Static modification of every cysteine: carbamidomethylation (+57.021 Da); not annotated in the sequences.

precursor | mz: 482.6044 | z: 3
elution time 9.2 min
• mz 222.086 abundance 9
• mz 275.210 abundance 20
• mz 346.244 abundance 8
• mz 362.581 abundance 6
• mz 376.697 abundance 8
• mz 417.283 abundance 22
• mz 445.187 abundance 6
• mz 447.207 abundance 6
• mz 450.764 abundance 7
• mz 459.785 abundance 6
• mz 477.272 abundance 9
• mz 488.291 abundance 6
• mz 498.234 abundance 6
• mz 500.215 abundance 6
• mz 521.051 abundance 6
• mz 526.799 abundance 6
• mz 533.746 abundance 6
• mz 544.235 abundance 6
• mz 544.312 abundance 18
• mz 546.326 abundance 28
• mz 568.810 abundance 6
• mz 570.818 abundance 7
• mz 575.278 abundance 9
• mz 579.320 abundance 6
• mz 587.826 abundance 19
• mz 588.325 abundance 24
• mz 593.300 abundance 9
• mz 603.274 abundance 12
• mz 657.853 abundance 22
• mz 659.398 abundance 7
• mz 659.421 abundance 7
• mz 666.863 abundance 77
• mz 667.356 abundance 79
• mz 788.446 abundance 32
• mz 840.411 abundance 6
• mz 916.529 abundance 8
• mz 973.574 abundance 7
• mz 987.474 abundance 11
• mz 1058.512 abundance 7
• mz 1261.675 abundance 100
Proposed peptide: IASSNGKEIEAAKK
Estimated confidence: confident
Theoretical neutral mass: 1444.7886 Da
Mass error: +1.9 ppm
Share of listed intensity explained: 60%
Bonds covered: 11 of 13
Source protein: Polyribonucleotide nucleotidyltransferase (pnp, Q57A96)
Position in protein: 599-612
Precursor neutral mass: 1444.791 Da
Order not fixed by the main ion series: G6-K7
Fragment matches: y2 at 275.210, y3 at 346.244, y4 at 417.283, y5 at 546.326, y6 at 659.398, y7 at 788.446, y9 at 973.574, y10²⁺ at 544.312, y11²⁺ at 587.826, y12 at 1261.675, y13²⁺ at 666.863, y11-NH3²⁺ at 579.320, y13-H2O²⁺ at 657.853, y11²⁺ iso1 at 588.325

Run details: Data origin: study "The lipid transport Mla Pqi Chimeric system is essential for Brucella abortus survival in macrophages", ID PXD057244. Origin (species): Brucella abortus. The sample: material: cell lysate; extract: Strep-tag affinity pull-down of MpcA (MagStrep XT beads). Cleaved with trypsin. Measured on timsTOF Pro.